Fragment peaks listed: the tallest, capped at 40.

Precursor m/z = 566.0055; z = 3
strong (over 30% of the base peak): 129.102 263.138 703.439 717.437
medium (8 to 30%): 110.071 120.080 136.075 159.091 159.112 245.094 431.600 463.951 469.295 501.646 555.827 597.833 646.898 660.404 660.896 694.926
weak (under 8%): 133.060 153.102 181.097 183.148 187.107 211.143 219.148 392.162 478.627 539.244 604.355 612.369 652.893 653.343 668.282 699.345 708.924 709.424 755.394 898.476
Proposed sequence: RQGIVQRSGKPLLPF (fairly confident, 90%)
Elemental formula: C77H130N24O19 | Precursor mass error: +0.2 ppm | Matched intensity: 38% | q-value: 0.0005 | Protein: Peroxidasin homolog (PXDN, Q92626) | Location: 937-951 | Order not shown by the fragments: R1-K10, P14-F15
Ions assigned:
120.080,imm(F)
263.138,y2
555.827,b10(2+)
604.355,b11(2+)
612.369,y11-18(2+)
660.896,b12(2+)
708.924,b13-17(2+)
709.424,b13-17(2+)+i
717.437,b13(2+)

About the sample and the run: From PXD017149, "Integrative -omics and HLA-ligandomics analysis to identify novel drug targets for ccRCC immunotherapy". The sample under study is from Homo sapiens. Recorded for this sample: material: tumor tissue; clinical group: clear cell renal cell carcinoma; extract: HLA class II peptides (Tü39 and L243 immunoprecipitation). A protease was not used on the sample before the peptides were measured. MS instrument: LTQ Orbitrap | fragmentation: HCD.